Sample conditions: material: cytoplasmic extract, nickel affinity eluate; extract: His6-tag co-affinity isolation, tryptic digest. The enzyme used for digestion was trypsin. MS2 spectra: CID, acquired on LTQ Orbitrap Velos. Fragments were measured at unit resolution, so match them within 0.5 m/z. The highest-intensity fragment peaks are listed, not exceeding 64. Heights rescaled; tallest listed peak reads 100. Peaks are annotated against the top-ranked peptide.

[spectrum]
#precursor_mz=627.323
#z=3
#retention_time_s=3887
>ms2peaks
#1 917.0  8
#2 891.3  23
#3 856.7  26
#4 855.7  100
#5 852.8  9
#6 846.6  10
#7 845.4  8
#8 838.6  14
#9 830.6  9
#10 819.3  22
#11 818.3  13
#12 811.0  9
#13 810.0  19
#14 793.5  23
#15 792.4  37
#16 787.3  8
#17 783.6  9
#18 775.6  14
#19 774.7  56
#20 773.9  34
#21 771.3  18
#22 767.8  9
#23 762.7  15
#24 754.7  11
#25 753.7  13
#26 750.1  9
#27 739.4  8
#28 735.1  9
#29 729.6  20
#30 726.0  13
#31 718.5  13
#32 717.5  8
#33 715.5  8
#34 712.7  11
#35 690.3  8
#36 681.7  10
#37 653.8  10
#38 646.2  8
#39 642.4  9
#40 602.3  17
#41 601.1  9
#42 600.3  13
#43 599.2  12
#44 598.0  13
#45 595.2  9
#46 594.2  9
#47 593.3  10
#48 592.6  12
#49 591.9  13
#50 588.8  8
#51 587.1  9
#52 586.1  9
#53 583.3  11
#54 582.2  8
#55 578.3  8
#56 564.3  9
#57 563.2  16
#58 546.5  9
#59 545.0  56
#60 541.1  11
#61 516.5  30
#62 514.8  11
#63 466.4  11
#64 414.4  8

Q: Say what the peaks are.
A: 600.3 (y6+), 729.6 (y7+), 545.0 (y10++), 762.7 (y14++), 855.7 (y16++), 891.3 (y17++), 792.4 (b8+), 646.2 (b7-H2O+), 793.5 (b8+ iso1)

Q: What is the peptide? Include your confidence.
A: VADAVHAQPDM(ox)ELIGVAK (confidence 0.98)

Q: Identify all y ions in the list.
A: y6, y7, y10, y14, y16 and y17.

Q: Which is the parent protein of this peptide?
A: Glyceraldehyde-3-phosphate dehydrogenase (gap, A0A8T5C9X9), residues 16 to 33.

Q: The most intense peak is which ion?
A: m/z 855.7 is assigned as y16++, that is, the last 16 residues (DAVHAQPDMELIGVAK), charge 2+.

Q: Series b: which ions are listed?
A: b8.